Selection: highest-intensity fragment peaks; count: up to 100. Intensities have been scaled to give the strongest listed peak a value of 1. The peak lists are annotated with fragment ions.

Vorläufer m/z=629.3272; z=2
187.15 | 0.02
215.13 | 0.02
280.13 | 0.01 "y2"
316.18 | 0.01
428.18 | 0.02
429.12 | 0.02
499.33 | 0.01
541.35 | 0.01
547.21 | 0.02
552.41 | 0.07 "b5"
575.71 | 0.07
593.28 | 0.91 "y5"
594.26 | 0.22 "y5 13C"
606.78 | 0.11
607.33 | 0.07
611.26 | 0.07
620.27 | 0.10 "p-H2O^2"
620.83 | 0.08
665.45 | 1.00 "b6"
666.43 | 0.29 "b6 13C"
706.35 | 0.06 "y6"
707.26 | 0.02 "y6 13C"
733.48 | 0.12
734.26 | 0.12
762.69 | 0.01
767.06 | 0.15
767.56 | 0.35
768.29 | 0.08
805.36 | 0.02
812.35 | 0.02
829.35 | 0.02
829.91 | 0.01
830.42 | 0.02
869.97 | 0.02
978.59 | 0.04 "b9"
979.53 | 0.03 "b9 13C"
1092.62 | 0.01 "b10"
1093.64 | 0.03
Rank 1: HSITLIPSENF - very high
Elemental formula: C57H88N14O18; Monoisotopic mass: 1256.6401 Da; Matched intensity: 64%; Bond coverage: 4 of 10; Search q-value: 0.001; Protein match: Serine hydroxymethyltransferase, mitochondrial (SHM1, P37292); Protein's organism: Saccharomyces cerevisiae; Precursor neutral mass: 1256.640 Da

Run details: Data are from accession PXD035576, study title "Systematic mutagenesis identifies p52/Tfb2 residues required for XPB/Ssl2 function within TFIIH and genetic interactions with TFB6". The sample was sourced from Saccharomyces cerevisiae. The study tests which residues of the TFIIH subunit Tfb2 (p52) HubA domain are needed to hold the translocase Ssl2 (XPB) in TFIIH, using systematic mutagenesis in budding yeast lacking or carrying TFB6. Recorded for this sample: material: Rad3-protein A immunoprecipitate (TFIIH) from whole-cell extract; medium: CSM minus leucine; extract: IgG pull-down, TEV elution, trypsin digest. The sample was digested using trypsin. The instrument used was Orbitrap Eclipse. Fragment m/z values are accurate only to about 0.5.